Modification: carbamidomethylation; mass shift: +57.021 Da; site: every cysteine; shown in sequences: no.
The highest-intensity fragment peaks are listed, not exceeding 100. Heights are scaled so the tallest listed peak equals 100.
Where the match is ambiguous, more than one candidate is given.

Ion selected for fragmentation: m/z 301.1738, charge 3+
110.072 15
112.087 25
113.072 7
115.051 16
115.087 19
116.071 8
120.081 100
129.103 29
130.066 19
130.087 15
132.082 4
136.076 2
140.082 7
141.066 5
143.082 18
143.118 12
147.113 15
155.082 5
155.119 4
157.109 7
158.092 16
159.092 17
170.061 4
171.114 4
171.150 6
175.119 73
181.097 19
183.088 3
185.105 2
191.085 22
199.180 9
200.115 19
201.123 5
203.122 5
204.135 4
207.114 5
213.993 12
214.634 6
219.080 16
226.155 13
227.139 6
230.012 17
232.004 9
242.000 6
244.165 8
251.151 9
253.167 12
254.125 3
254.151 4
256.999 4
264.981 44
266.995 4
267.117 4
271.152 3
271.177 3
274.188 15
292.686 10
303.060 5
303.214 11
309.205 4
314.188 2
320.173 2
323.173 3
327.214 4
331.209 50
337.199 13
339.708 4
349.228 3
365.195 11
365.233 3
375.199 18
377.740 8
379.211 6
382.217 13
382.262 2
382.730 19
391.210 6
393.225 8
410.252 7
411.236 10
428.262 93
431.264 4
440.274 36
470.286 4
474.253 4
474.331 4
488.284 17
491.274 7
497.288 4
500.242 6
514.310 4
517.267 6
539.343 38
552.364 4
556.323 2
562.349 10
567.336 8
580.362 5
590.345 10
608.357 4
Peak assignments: y1 (175.119), y2 (274.188), y3 (331.209), y4 (428.262), y4++ (214.634), y5++ (292.686), y6++ (349.228), y7++ (377.740), b4 (474.253), y1-H2O (157.109), y1-NH3 (158.092), y4-H2O (410.252), y4-NH3 (411.236), y5-NH3 (567.336), b2-CH4SO (141.066), b3-CH4SO (254.151), GLR internal (327.214), immonium R-NH3 (112.087)
Candidate peptides:
- M[+15.9949]GLRPGVR, 99%
Formula: C37H68N14O10S; Monoisotopic mass: 900.4964 Da; Precursor error: +3.6 ppm; Intensity explained: 28%; Backbone bonds with an ion: 7 of 7; Neutral mass: 900.500 Da; Order not shown by the fragments: none

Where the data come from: Source species: Homo sapiens. Sample details: strain: HEK293T; material: cells; method: Q Exactive, data-dependent MS/MS. Peptides were produced with trypsin as the protease. Fragmentation by HCD.